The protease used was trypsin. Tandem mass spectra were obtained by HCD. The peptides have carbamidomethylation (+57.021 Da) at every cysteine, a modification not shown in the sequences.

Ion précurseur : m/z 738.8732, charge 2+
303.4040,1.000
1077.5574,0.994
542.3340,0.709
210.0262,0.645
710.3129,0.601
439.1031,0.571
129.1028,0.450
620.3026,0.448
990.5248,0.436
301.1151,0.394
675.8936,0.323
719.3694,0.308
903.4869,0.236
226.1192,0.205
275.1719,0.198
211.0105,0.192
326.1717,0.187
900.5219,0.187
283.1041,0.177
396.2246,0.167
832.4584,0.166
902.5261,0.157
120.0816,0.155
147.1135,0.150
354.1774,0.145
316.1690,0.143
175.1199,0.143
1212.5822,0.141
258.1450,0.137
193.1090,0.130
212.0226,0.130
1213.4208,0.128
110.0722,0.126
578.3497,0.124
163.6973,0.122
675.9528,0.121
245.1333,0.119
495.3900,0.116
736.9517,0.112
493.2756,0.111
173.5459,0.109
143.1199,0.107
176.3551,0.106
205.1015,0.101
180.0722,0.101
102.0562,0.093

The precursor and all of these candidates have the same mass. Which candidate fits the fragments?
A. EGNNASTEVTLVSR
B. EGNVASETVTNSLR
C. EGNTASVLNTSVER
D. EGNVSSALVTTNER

EGNVSSALVTTNER, candidate D.

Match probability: 99%
Peak labels:
y1 175.1199
y5 620.3026
y6 719.3694
y7 832.4584
y8 903.4869
y9 990.5248
y10 1077.5574
b3 301.1151
b3-18 283.1041
a1 102.0562